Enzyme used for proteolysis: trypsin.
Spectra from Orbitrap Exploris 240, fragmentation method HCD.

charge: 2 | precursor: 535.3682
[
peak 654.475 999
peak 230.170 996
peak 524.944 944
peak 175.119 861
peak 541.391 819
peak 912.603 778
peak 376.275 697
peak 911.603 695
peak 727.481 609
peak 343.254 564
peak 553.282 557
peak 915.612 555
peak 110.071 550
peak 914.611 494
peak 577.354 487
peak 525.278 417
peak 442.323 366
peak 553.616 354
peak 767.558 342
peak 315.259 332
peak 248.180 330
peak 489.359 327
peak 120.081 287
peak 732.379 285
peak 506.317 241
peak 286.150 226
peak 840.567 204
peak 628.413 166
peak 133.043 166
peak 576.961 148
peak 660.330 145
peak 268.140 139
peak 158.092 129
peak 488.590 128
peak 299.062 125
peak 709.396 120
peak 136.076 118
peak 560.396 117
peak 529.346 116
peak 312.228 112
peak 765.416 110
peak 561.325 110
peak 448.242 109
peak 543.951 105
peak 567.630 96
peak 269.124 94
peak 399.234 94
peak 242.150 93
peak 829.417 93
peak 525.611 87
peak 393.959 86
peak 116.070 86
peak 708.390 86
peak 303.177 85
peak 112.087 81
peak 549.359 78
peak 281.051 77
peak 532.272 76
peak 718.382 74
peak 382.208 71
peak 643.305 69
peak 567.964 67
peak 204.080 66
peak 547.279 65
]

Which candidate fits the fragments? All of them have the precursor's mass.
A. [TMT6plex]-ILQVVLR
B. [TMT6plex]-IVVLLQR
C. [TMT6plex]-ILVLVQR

Choose B, [TMT6plex]-IVVLLQR.

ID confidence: near certain
Assignments:
| m/z | ion |
|---|---|
| 654.475 | b4 |
| 230.170 | cleaved tag |
| 175.119 | y1 |
| 541.391 | b3 |
| 727.481 | y6 |
| 343.254 | b1 |
| 442.323 | b2 |
| 767.558 | b5 |
| 315.259 | a1 |
| 286.150 | y2-NH3 |
| 628.413 | y5 |
| 158.092 | y1-NH3 |
| 529.346 | y4 |
| 312.228 | int VVL |
| 399.234 | y3-NH3 |
| 303.177 | y2 |
| 112.087 | R-NH3 immonium |